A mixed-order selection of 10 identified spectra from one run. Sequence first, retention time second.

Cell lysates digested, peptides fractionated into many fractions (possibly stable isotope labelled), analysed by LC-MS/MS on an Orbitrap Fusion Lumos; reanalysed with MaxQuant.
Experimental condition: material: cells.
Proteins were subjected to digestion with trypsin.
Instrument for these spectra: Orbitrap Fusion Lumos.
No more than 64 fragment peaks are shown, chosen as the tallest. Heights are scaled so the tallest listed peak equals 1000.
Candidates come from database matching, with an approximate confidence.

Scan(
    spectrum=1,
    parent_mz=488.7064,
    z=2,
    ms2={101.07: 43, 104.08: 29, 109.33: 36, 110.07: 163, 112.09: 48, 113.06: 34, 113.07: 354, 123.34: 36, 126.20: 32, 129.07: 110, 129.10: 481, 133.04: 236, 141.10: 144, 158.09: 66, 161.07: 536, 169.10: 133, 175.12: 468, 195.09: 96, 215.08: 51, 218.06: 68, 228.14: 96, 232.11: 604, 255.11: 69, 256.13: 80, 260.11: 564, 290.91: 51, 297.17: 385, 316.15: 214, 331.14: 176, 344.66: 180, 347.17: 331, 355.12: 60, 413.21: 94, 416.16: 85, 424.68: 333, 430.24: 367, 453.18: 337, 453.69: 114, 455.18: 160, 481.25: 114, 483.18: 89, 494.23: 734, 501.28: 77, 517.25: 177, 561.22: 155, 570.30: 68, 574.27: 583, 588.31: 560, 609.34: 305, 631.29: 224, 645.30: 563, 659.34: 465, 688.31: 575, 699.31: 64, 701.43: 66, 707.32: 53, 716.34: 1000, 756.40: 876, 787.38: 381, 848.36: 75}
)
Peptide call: AGC[Carbamidomethyl]GHFGDR
Estimated confidence: 0.99
Not ruled out: none
Identified fragments:
  494.23 y4
  688.31 y6
  175.12 y1
  453.18 y8++
  424.68 y7++
  347.17 y3
  133.04 immonium C(cam)
  631.29 y5
  316.15 y5++
  344.66 y6++
  110.07 immonium H
  455.18 a5
  129.07 b2
  483.18 b5
  416.16 y7-NH3++
  848.36 y7
  158.09 y1-NH3
  355.12 internal C[Carbamidomethyl]GH
  112.09 immonium R-NH3
  101.07 a2
Recorded at 2.6 min

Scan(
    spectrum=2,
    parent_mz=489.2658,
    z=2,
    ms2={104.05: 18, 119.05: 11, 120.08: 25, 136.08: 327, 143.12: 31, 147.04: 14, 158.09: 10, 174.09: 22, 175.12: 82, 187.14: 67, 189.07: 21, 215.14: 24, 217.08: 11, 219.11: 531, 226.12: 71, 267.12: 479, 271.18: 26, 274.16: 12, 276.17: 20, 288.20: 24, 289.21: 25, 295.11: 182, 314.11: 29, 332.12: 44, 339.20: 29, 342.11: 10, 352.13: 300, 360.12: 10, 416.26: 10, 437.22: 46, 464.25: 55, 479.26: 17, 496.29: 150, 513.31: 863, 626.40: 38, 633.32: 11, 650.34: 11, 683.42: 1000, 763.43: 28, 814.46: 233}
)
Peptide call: YMGIPQIR
Estimated confidence: 0.99
Not ruled out: none
Identified fragments:
  683.42 y6
  513.31 y4
  267.12 a2
  136.08 immonium Y
  352.13 b3
  814.46 y7
  295.11 b2
  496.29 y4-NH3
  175.12 y1
  226.12 internal PQ
  626.40 y5
  339.20 internal IPQ
  271.18 y2-NH3
  288.20 y2
  189.07 internal MG
  104.05 immonium M
  416.26 y3
  158.09 y1-NH3
Recorded at 10.2 min

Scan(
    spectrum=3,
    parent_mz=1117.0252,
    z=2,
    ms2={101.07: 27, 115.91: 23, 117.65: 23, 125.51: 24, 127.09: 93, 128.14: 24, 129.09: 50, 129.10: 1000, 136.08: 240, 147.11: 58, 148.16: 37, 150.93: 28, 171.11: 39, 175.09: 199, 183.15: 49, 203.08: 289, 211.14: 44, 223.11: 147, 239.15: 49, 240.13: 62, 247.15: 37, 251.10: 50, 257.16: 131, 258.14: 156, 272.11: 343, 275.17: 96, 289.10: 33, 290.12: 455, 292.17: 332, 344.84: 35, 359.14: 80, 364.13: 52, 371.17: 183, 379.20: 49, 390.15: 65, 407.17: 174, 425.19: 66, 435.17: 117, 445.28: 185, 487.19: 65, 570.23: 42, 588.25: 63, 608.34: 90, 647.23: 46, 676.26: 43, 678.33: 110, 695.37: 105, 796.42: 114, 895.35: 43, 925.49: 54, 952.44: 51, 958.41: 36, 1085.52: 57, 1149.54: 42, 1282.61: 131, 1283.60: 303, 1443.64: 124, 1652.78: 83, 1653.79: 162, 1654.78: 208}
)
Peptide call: AMSYKPIC[Carbamidomethyl]PTC[Carbamidomethyl]QTSYGIQK
Estimated confidence: 0.99
Not ruled out: none
Identified fragments:
  129.10 y1-H2O
  290.12 b3
  272.11 b3-H2O
  203.08 b2
  136.08 immonium Y
  175.09 a2
  445.28 y4
  371.17 internal PIC[Carbamidomethyl]
  1653.79 y14 isotope
  258.14 y2-NH3
  257.16 y2-H2O
  1282.61 y11
  435.17 b4-H2O
  796.42 y7
  678.33 b6
  695.37 y6
  275.17 y2
  608.34 y5
  1652.78 y14
  359.14 internal C[Carbamidomethyl]PT
  390.15 internal TC[Carbamidomethyl]Q
  487.19 internal PTC[Carbamidomethyl]Q
  147.11 y1
  379.20 internal SYK
  1149.54 b10
  101.07 immonium Q
Recorded at 7.9 min

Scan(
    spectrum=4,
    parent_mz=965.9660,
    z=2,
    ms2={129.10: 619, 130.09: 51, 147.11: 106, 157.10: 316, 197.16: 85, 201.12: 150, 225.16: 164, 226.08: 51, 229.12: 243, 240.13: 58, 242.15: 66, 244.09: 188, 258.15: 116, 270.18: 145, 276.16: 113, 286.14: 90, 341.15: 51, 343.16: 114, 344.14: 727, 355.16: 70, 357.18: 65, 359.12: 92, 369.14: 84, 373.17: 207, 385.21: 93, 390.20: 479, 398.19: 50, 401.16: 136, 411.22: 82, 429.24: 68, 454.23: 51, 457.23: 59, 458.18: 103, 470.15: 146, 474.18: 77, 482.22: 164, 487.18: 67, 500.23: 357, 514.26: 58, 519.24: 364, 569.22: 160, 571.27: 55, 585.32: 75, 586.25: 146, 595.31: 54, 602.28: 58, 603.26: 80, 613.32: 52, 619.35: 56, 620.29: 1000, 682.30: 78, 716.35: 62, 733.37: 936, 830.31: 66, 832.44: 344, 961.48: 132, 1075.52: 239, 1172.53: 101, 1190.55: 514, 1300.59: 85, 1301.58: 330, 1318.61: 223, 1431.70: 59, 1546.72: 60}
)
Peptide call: GVLDDLQDNEVLTENEK
Estimated confidence: 0.99
Not ruled out: none
Identified fragments:
  620.29 y5
  733.37 y6
  344.14 internal LDD
  129.10 a2
  1190.55 y10
  390.20 y3
  519.24 y4
  500.23 b5
  832.44 y7
  1301.58 y11-NH3
  157.10 b2
  229.12 internal LD
  1075.52 y9
  1318.61 y11
  373.17 y3-NH3
  244.09 internal QD
  482.22 b5-H2O
  201.12 internal LD-CO
  270.18 b3
  961.48 y8
  258.15 y2-H2O
  343.16 internal NEV
  276.16 y2
  147.11 y1
  1172.53 y10-H2O
  385.21 b4
  359.12 internal DNE
  1300.59 y11-H2O
  603.26 y5-NH3
  474.18 internal TENE
  585.32 a6
  487.18 internal QDNE
  242.15 internal LQ
  357.18 internal DLQ
  716.35 y12++
  1546.72 y13
  1431.70 y12
  457.23 internal LDDL
  602.28 y5-H2O
  595.31 b6-H2O
  613.32 b6
  130.09 y1-NH3
Recorded at 12.7 min

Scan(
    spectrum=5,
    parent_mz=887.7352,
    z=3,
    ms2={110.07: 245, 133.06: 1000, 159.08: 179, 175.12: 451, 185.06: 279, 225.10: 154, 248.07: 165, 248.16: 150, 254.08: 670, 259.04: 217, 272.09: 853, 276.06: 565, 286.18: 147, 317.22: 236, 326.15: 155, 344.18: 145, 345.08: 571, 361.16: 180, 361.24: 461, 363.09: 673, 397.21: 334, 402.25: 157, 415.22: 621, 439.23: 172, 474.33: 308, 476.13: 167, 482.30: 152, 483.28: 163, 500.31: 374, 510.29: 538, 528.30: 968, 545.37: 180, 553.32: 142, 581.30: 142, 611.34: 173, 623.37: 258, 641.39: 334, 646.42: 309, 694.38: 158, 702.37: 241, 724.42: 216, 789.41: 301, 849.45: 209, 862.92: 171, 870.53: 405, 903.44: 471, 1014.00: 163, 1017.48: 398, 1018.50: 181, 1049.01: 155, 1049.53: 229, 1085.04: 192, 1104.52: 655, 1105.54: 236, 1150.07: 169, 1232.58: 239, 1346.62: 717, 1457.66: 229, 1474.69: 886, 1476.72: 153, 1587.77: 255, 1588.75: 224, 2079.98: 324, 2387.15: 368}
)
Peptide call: DC[Carbamidomethyl]SMAALTSHLQNQSNNSNWNLR
Estimated confidence: 0.99
Not ruled out: none
Identified fragments:
  1474.69 y12
  1346.62 y11
  363.09 b3
  1104.52 y9
  345.08 b3-H2O
  276.06 b2
  903.44 y7
  175.12 y1
  1017.48 y8
  2079.98 y18-NH3
  789.41 y6
  1587.77 y13
  110.07 immonium H
  702.37 y5
  1232.58 y10
  1457.66 y12-NH3
  361.16 internal SMAA
  439.23 internal LTSH
  862.92 y14++
  1150.07 y20++
  476.13 b4-H2O
  248.07 a2
  402.25 y3
  1049.01 y18++
  326.15 internal TSH
  286.18 internal ALT
Recorded at 11.5 min

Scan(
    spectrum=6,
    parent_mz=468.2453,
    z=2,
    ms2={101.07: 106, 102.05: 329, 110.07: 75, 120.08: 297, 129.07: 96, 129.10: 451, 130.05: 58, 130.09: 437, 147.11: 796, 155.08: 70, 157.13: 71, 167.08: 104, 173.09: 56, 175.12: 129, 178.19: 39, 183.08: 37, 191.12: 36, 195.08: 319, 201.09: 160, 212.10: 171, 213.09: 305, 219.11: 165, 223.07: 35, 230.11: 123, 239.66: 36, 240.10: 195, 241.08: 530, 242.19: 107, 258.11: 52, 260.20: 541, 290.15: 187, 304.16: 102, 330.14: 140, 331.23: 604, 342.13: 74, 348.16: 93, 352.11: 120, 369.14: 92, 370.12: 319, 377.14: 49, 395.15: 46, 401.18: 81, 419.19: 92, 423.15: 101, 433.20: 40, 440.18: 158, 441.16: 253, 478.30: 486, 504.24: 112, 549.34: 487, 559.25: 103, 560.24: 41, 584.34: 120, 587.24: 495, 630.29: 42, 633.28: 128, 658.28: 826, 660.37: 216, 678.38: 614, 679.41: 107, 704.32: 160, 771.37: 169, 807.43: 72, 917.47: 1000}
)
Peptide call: QEEAFALK
Estimated confidence: 0.99
Not ruled out: none
Identified fragments:
  658.28 b6-H2O
  147.11 y1
  678.38 y6
  331.23 y3
  260.20 y2
  241.08 b2-NH3
  587.24 b5-H2O
  549.34 y5
  478.30 y4
  129.10 y1-H2O
  130.09 y1-NH3
  102.05 immonium E
  370.12 b3-NH3
  120.08 immonium F
  441.16 b4-NH3
  660.37 y6-H2O
  240.10 b2-H2O
  290.15 internal AFA
  771.37 b7-H2O
  219.11 internal AF
  201.09 internal EA
  440.18 b4-H2O
  330.14 internal EAF-H2O
  230.11 a2
  242.19 y2-H2O
  101.07 a1
  348.16 internal EAF
  369.14 b3-H2O
  419.19 internal EAFA
  807.43 y7
  173.09 internal EA-CO
  258.11 b2
  183.08 internal EA-H2O
  239.66 y4++
  191.12 internal AF-CO
Recorded at 7.2 min

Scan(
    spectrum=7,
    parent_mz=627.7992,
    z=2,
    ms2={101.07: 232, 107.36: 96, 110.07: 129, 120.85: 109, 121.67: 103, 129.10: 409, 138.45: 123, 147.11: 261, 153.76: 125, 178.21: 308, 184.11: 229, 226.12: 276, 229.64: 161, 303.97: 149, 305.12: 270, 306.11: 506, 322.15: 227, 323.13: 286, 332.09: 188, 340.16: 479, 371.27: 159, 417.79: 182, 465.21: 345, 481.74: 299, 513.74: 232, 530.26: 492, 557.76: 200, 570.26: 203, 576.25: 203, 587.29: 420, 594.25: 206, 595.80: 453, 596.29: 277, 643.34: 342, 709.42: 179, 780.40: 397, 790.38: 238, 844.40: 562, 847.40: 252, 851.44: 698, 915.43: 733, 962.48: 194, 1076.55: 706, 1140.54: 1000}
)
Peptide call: NPQAHIEGNM[Oxidation]K
Estimated confidence: 0.99
Not ruled out: none
Identified fragments:
  1140.54 y10
  915.43 y8
  1076.55 y10-CH4SO
  851.44 y8-CH4SO
  844.40 y7
  340.16 b3
  129.10 y1-H2O
  780.40 y7-CH4SO
  465.21 y4
  643.34 b6-H2O
  323.13 b3-NH3
  226.12 internal PQ
  147.11 y1
  847.40 b8
  790.38 b7
  101.07 immonium Q
  513.74 y9-NH3++
  184.11 a2
  322.15 b3-H2O
  594.25 y5
  576.25 y5-H2O
  110.07 immonium H
Recorded at 2.7 min

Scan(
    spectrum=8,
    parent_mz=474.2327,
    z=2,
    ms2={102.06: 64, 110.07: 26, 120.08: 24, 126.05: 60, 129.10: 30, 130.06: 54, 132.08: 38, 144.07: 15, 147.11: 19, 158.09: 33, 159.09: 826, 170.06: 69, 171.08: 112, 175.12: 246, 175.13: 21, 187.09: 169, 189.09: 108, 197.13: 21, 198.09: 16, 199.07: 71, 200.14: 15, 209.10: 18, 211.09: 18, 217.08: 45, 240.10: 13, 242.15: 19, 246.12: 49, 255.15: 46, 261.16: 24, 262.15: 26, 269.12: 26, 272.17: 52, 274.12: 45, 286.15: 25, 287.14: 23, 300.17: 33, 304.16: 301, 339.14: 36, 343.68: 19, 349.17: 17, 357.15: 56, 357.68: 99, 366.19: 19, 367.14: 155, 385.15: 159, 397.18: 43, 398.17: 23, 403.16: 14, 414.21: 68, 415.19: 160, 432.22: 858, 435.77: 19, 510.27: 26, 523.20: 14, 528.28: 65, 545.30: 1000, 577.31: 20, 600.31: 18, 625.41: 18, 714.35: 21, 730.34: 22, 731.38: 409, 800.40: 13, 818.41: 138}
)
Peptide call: ESWLQER
Estimated confidence: 0.99
Not ruled out: none
Identified fragments:
  545.30 y4
  432.22 y3
  159.09 immonium W
  731.38 y5
  304.16 y2
  175.12 y1
  415.19 y3-NH3
  385.15 b3-H2O
  818.41 y6
  189.09 a2
  357.68 y5-NH3++
  199.07 b2-H2O
  414.21 y3-H2O
  528.28 y4-NH3
  102.06 a1
  272.17 internal WL-CO
  246.12 internal SW-CO
  217.08 b2
  274.12 internal SW
  158.09 y1-NH3
  300.17 internal WL
  286.15 y2-H2O
  287.14 y2-NH3
  714.35 y5-NH3
  242.15 internal LQ
  366.19 y5++
  403.16 b3
  800.40 y6-H2O
Recorded at 7.3 min

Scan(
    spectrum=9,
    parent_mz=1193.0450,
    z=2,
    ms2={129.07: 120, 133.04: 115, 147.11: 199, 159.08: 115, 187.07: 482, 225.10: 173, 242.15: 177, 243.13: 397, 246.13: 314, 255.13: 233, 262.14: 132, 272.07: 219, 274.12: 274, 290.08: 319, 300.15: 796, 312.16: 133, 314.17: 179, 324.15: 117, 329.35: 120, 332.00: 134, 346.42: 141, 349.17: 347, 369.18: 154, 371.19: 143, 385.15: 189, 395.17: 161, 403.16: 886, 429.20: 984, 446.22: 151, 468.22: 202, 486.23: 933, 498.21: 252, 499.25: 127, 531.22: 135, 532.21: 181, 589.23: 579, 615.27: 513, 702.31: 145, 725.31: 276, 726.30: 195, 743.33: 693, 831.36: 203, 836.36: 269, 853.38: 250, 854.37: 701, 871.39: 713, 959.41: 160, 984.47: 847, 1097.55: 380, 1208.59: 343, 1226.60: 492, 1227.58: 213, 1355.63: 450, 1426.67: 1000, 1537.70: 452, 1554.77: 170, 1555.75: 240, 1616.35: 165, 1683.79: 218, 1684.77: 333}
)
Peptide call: DALEC[Carbamidomethyl]LEQAEEIIQQEHSDK
Estimated confidence: 0.99
Not ruled out: none
Identified fragments:
  1426.67 y12
  429.20 b4
  486.23 y4
  403.16 internal LEC[Carbamidomethyl]
  984.47 y8
  300.15 b3
  871.39 y7
  854.37 y7-NH3
  743.33 y6
  589.23 b5
  615.27 y5
  1226.60 y10
  187.07 b2
  1537.70 y13-NH3
  1355.63 y11
  243.13 internal LE
  1097.55 y9
  349.17 y3
  1208.59 y10-H2O
  290.08 internal EC[Carbamidomethyl]
  246.13 internal C[Carbamidomethyl]L-CO
  725.31 y6-H2O
  274.12 internal C[Carbamidomethyl]L
  853.38 y7-H2O
  272.07 internal EC[Carbamidomethyl]-H2O
  1683.79 y14
  831.36 b7
  468.22 y4-H2O
  147.11 y1
  726.30 y6-NH3
  385.15 internal LEC[Carbamidomethyl]-H2O
  532.21 internal EC[Carbamidomethyl]LE
  314.17 internal ALE
  242.15 internal IQ
  225.10 internal HS
  959.41 b8
  702.31 b6
  371.19 internal LEQ
  262.14 y2
  499.25 internal IQQE
  159.08 a2
  133.04 immonium C(cam)
Recorded at 14.8 min

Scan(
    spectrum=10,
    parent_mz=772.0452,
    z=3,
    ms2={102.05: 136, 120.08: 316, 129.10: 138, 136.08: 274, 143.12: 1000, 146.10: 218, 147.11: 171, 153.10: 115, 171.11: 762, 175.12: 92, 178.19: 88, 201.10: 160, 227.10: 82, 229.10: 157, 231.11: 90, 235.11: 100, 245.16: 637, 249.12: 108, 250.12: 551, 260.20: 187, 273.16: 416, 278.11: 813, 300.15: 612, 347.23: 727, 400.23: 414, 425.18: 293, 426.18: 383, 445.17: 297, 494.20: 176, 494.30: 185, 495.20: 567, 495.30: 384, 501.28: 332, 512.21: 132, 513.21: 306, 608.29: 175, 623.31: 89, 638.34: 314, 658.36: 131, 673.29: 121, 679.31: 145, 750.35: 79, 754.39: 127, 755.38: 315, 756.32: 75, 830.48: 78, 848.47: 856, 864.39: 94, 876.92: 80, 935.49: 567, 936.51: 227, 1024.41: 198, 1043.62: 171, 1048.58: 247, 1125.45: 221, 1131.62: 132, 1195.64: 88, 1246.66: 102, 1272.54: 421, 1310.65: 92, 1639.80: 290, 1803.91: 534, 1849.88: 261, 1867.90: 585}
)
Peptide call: GLEFPMTDLDM[Oxidation]LSPIHTPQR
Estimated confidence: 0.95
Not ruled out: none
Identified fragments:
  143.12 a2
  848.47 y7
  171.11 b2
  300.15 b3
  1867.90 y16
  935.49 y8
  1803.91 y16-CH4SO
  400.23 y3
  501.28 y4
  120.08 immonium F
  638.34 y5
  445.17 internal PMTD
  1639.80 y14
  1849.88 y16-H2O
  1048.58 y9
  102.05 immonium E
  1131.62 y10-CH4SO
  673.29 internal PMTDLD
  153.10 b2-H2O
  175.12 y1
  1310.65 y11
  1195.64 y10
  876.92 y15-H2O++
Recorded at 14.6 min